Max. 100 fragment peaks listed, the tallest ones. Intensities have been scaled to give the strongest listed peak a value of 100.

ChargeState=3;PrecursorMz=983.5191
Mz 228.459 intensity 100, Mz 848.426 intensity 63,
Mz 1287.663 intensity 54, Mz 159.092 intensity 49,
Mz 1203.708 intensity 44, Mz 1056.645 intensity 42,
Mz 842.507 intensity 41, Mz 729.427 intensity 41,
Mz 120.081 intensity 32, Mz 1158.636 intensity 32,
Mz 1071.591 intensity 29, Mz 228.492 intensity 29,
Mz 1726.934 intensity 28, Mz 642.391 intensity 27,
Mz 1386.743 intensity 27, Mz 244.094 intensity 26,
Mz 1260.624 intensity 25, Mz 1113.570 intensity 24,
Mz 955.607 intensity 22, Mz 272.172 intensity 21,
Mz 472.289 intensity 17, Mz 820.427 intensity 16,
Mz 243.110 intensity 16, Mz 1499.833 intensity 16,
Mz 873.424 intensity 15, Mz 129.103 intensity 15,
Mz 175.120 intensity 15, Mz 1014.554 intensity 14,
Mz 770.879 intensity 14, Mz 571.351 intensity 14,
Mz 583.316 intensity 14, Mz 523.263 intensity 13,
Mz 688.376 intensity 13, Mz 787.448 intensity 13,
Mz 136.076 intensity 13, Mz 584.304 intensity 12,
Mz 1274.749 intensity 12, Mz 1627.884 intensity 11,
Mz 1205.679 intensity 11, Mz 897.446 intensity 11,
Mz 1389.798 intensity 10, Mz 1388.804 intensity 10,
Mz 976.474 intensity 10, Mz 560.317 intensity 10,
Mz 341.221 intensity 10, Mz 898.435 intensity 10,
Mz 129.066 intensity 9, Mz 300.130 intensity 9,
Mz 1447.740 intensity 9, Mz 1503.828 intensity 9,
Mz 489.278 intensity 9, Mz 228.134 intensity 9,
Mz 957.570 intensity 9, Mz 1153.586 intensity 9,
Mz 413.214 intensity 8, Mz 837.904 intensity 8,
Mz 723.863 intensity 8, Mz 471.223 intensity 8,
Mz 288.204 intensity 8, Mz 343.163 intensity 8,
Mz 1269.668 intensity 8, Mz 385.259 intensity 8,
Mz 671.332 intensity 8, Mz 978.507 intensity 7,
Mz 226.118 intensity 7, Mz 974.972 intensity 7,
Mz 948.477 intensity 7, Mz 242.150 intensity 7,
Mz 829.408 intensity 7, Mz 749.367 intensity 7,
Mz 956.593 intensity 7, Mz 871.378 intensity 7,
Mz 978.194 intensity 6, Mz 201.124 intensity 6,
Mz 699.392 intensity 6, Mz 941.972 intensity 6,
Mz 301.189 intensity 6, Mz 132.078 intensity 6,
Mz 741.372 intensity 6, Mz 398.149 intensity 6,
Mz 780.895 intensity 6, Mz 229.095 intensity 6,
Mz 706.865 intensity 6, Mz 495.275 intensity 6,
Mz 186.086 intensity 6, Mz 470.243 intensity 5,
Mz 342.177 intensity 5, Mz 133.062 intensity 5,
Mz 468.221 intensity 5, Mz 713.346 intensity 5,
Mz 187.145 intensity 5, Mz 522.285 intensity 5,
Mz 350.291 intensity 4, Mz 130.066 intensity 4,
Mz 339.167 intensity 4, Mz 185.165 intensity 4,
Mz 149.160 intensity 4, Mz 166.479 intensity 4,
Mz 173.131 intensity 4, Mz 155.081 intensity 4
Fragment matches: 175.120 -> y1 +R; 272.172 -> y2 +P; 385.259 -> y3 +L; 472.289 -> y4 +S; 571.351 -> y5 +V; 642.391 -> y6 +A; 729.427 -> y7 +S; 842.507 -> y8 +L; 955.607 -> y9 +L; 1056.645 -> y10 +T; 1203.708 -> y11 +F; 1274.749 -> y12 +A; 1388.804 -> y13 +N; 201.124 -> b2 +VT; 523.263 -> b5 +GQH; 749.367 -> b7 +PE; 848.426 -> b8 +V; 1113.570 -> b11 +PPA; 1260.624 -> b12 +F; 723.863 -> b13²⁺ +W; 780.895 -> b14²⁺ +N; 837.904 -> b15²⁺ +N; 873.424 -> b16²⁺ +A; 228.134 -> y4-NH3²⁺; 173.131 -> a2; 820.427 -> a8; 186.086 -> int(GQ); 229.095 -> int(NN); 300.130 -> int(NNA); 713.346 -> int(PPAFWN); 120.081 -> immonium F; 159.092 -> immonium W; 1389.798 -> y13 13C
Potential peptides:
1) VTGQHPEVPPAFWNNAFTLLSAVSLPR (99%)
Modifications: none | Molecular formula: C137H206N36O37 | Precursor error: +0.3 ppm | Bond coverage: 20 of 26 | From protein: Nucleolar complex protein 4 homolog (NOC4L, Q9BVI4) | Taxon: Homo sapiens

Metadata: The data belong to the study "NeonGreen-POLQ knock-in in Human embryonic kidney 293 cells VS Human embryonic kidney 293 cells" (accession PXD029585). Organism: Homo sapiens. Experimental condition: strain: HEK-293T; material: nuclear extract; extract: mNeonGreen-Trap immunoprecipitation. The proteins underwent trypsin digestion. MS2 spectra: HCD, acquired on Orbitrap Exploris 480.